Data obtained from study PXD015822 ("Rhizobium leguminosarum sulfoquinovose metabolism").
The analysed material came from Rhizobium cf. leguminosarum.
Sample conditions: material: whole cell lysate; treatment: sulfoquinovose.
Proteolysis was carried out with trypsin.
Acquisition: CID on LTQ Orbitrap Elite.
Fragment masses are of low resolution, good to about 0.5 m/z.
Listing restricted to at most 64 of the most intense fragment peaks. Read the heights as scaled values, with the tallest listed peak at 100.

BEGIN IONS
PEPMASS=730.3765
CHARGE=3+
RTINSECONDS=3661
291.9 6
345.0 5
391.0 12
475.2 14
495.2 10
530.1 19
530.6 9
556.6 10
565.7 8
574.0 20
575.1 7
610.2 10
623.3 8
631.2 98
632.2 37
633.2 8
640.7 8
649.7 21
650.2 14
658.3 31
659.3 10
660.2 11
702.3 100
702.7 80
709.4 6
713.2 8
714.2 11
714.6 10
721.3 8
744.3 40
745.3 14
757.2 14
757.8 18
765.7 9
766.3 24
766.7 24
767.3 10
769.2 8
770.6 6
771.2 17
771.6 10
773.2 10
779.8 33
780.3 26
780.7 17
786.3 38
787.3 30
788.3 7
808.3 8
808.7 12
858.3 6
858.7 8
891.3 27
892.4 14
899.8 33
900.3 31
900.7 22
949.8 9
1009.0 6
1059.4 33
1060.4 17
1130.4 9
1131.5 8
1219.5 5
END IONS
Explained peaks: {"b(2)": 291.9, "b(3)": 391.0, "y(4)": 475.2, "y(10)²⁺": 530.1, "b(10)²⁺": 565.7, "y(5)": 574.0, "y(5) M+1": 575.1, "y(11)²⁺": 610.2, "y(6)": 631.2, "y(6) M+1": 632.2, "b(12)-H2O²⁺": 640.7, "b(12)²⁺": 649.7, "b(6)": 658.3, "b(6) M+1": 659.3, "y(13)²⁺": 702.3, "b(13)-H2O²⁺": 714.2, "y(7)": 744.3, "y(7) M+1": 745.3, "y(14)-H2O²⁺": 757.2, "y(14)²⁺": 766.3, "b(7)-NH3": 769.2, "b(14)²⁺": 779.8, "b(7)": 786.3, "b(15)²⁺": 808.7, "y(8)": 891.3, "y(8) M+1": 892.4, "y(17)²⁺": 899.8, "y(10)": 1059.4, "y(10) M+1": 1060.4, "b(10)": 1130.4, "b(10) M+1": 1131.5, "y(11)": 1219.5}
Candidate: YKVPAVQPSC(+57.02)PAFIGVNADR - secure, 99%
PTMs: carbamidomethylation on C10 | Precursor mass error: -1.0 ppm | Explained intensity: 62% | Bonds covered: 11 of 19 | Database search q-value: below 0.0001 | Measured neutral mass: 2188.108 Da | Order taken from the database: Y1-K2, P4-V6, P8-S9, P11-A12, N17-R20